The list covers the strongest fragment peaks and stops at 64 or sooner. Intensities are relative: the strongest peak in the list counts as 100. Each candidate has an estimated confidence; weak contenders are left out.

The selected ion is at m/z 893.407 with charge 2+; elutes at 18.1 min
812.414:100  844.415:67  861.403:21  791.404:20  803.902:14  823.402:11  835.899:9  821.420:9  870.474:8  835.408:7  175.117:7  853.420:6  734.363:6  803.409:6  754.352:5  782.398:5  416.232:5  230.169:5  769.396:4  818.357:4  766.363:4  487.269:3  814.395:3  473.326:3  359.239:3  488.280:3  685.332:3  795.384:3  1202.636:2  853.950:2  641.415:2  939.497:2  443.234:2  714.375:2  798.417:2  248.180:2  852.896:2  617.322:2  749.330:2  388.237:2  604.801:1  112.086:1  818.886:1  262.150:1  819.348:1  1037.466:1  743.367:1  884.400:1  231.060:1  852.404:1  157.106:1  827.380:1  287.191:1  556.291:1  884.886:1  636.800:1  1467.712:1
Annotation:
175.117: y1
359.239: y3
488.280: y4
617.322: y5
870.474: y7
1037.466: y8
287.191: b1
416.232: b2
749.330: b5
157.106: y1-H2O
939.497: y8-H3PO4
636.800: y11-H3PO4++
556.291: b4-CH4SO
685.332: b5-CH4SO
818.357: b6-H3PO4
388.237: a2
844.415: parent-H3PO4++
861.403: parent-CH4SO++
884.400: parent-H2O++
884.886: parent-NH3++
112.086: imm(R-NH3)
230.169: whole tag
Assignment: (tmt)-GEGM(ox)ES(ph)PREEIAR - firm
Modified residues: a TMT 6/10/11-plex tag on the N-terminus, oxidation on M4 and phosphorylation on S6
Formula: C66[13C]4H118N20[15N]O29PS
Calculated mass: 1784.7967 Da
Explained intensity: 36%
Cleavages seen: 8 of 12
From protein: Pleckstrin homology domain-containing family A member 6 isoform X1 (plekha6, A0AC58GSS8)
Position in protein: 1025-1037
Species: Danio rerio
Residues whose order the peaks leave open: G3-E5, P7-R8, I11-A12

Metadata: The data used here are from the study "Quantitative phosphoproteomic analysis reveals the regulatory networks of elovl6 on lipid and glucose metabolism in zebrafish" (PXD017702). This one is from Danio rerio. Experimental condition: material: liver; extract: IMAC phosphopeptide enrichment; tmt mix: wild type and elovl6 knockout livers. Enzyme: trypsin. Data were collected with HCD fragmentation on Q Exactive Plus.